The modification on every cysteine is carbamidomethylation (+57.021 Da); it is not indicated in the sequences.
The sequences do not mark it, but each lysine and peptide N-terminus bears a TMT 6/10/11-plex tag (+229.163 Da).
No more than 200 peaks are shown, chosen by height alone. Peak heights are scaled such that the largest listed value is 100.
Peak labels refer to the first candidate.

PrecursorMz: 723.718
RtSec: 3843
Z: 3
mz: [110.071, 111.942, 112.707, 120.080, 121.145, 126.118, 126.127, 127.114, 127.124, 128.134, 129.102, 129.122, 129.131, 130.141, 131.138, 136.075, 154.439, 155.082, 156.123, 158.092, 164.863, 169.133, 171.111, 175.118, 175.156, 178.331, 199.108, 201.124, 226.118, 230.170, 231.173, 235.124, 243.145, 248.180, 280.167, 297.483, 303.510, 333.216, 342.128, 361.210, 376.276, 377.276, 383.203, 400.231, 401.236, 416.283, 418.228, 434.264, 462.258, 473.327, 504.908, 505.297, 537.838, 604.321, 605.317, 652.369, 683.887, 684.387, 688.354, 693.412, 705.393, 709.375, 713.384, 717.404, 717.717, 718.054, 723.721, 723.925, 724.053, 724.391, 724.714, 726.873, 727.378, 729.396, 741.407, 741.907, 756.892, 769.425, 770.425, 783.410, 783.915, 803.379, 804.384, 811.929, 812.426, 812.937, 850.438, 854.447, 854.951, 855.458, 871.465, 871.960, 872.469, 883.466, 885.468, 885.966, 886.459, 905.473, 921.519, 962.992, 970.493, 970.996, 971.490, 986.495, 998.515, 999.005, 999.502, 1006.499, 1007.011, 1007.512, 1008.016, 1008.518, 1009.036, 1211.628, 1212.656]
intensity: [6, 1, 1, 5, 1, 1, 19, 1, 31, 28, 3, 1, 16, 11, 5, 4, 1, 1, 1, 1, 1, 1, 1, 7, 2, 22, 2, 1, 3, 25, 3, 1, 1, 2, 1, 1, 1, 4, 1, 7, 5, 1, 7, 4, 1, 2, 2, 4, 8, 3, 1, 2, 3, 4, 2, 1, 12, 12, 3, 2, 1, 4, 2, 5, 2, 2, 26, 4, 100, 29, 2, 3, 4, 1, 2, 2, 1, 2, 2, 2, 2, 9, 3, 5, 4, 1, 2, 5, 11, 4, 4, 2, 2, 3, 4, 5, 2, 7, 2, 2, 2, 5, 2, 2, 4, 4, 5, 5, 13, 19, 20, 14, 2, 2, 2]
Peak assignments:
- 175.118: y1 +R
- 400.231: y4 +PGA
- 604.321: y6 +GF
- 717.404: y7 +L
- 537.838: y8(2+) +K
- 683.887: y10(2+) +YE
- 741.407: y11(2+) +D
- 854.447: y13(2+) +PE
- 361.210: b1 +M
- 462.258: b2 +T
- 688.354: b4 +PE
- 803.379: b5 +D
- 726.873: b8(2+) +YEK
- 783.410: b9(2+) +L
- 811.929: b10(2+) +G
- 885.468: b11(2+) +F
- 158.092: y1-17
- 383.203: y4-17
- 333.216: a1
- 434.264: a2
- 717.717: p-18(3+)
- 723.721: p(3+)
- 226.118: internal PGA
- 342.128: internal PED
- 120.080: immonium F
- 136.075: immonium Y
- 230.170: tag ion
- 126.118: reporter ion
- 126.127: reporter ion
- 127.124: reporter ion
- 128.134: reporter ion
- 129.131: reporter ion
- 130.141: reporter ion
- 131.138: reporter ion
- 231.173: tag ion isotope
- 401.236: y4 isotope
- 684.387: y10(2+) isotope
- 718.054: p-18(3+) isotope
- 727.378: b8(2+) isotope
- 741.907: y11(2+) isotope
- 783.915: b9(2+) isotope
- 804.384: b5 isotope
- 812.426: b10(2+) isotope
- 885.966: b11(2+) isotope
Potential peptides:
* MTPEDYEKLGFPGAR	very strong, 99%
Matched intensity: 46%
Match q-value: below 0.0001
From protein: NmrA-like family domain-containing protein 1 (NMRAL1, Q9HBL8)
Protein positions: 241-255
Species: Homo sapiens
Observed mass: 2168.132 Da

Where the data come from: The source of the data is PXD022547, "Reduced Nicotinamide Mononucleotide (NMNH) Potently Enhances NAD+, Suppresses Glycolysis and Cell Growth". The sample comes from Homo sapiens. Sample details: material: cultured cells. Proteolysis: trypsin. The spectra come from Orbitrap Fusion Lumos, and fragmentation was by HCD.